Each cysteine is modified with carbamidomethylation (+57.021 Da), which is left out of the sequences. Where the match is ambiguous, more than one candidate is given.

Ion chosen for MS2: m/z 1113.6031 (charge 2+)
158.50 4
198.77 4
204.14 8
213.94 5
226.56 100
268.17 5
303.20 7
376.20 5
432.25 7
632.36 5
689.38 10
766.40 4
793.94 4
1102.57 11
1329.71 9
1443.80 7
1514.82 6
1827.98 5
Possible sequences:
1) LATLGGAEALNLGDQIGSIEVGK | 90%
Elemental formula: C96H164N26O34; Theoretical neutral mass: 2225.1903 Da; Share of listed intensity explained: 35%; Cleavages seen: 8 of 22; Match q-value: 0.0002; Source protein: Amidohydrolase-related domain-containing protein (FOMPIDRAFT_85725, S8E1X4); Position in protein: 361-383; Order not fixed by the main ion series: L1-L4, G5-L10, N11-L12, G13-I16, S18-I19, G22-K23
Assignments: y2 (204.14); y3 (303.20); y4 (432.25); y6 (632.36); y7 (689.38); y11 (1102.57); y13 (1329.71); y19 (1827.98); b3-H2O (268.17); b9-H2O (766.40)

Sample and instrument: Sample species: Fomitopsis pinicola. Peptides were produced with trypsin as the protease. Measurements were performed with Orbitrap Exploris 480 as the instrument.